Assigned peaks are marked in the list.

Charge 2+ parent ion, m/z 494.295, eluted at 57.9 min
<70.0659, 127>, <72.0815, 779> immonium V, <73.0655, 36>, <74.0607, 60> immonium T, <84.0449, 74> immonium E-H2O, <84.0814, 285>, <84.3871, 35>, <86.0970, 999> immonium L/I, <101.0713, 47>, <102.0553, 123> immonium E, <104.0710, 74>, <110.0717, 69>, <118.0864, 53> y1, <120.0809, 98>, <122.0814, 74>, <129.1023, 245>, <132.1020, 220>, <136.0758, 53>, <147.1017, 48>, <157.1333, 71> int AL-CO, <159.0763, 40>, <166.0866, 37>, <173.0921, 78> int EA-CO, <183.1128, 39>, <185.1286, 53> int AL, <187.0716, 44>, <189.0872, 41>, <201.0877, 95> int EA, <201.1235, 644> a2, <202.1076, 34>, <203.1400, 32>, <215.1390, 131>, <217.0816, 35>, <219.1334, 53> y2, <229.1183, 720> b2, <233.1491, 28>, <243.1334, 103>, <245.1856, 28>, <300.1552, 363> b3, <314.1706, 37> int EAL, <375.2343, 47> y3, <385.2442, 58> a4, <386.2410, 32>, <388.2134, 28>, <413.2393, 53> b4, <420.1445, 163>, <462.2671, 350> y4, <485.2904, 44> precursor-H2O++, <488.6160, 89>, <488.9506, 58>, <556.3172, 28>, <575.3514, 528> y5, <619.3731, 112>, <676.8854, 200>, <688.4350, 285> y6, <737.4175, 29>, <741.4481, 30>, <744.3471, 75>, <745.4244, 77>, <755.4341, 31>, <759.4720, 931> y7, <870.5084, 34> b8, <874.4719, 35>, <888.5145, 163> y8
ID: VEALLSRTV
Estimated probability: 99%
Modifications: none | Molecular formula: C43H78N12O14 | Matched intensity: 69% | Bond coverage: 8 of 8 | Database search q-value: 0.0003 | From protein: Integral membrane protein 2A (ITM2A, O43736) | Protein's organism: Homo sapiens | Residues the ladder does not order: none

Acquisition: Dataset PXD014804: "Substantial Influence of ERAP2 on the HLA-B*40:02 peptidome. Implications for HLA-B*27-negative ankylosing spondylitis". Source organism: Homo sapiens. These peptides were analyzed without prior protease digestion. Precursors were fragmented using HCD; instrument: Q Exactive.